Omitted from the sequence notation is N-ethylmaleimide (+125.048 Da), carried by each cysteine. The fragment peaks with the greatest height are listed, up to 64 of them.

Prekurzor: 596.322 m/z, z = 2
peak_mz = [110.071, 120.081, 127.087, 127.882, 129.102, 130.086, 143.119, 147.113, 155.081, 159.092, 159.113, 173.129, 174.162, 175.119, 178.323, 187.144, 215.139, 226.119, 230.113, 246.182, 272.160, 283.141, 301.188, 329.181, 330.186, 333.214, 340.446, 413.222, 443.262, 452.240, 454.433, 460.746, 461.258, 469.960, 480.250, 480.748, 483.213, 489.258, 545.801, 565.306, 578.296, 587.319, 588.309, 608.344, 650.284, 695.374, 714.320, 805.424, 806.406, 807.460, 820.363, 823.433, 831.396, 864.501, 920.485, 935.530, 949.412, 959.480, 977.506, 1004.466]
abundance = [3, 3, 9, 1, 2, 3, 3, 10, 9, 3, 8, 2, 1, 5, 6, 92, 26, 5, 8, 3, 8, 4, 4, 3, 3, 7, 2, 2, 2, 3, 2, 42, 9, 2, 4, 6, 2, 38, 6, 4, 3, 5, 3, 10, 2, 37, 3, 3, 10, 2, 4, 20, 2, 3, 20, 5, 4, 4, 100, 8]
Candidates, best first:
* TLGPQSFQSVK (prob. 99%)
Formula: C53H86N14O17; Share of listed intensity explained: 80%; Bonds covered: 9 of 10; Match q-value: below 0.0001; Cleavage: one end was not made by the enzyme; Order not fixed by the main ion series: F7-Q8
Identified fragments: immonium F 120.081, int(GP-CO) 127.087, y1-H2O 129.102, y1-NH3 130.086, y1 147.113, int(GP) 155.081, a2 187.144, b2 215.139, int(PQ) 226.119, y2 246.182, b3 272.160, int(GPQ) 283.141, y3 333.214, y4-H2O 443.262, y8²⁺ 460.746, b5-NH3 480.250, y9-NH3²⁺ 480.748, y9²⁺ 489.258, y10²⁺ 545.801, precursor-H2O²⁺ 587.319, y5 608.344, y6 695.374, y7-H2O 805.424, y7-NH3 806.406, y7 823.433, y8 920.485, y9 977.506

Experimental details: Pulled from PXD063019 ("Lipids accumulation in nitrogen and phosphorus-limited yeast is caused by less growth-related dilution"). Species listed for the study: Yarrowia lipolytica and Rhodotorula toruloides. Digestion protease: trypsin. Fragmentation used: HCD.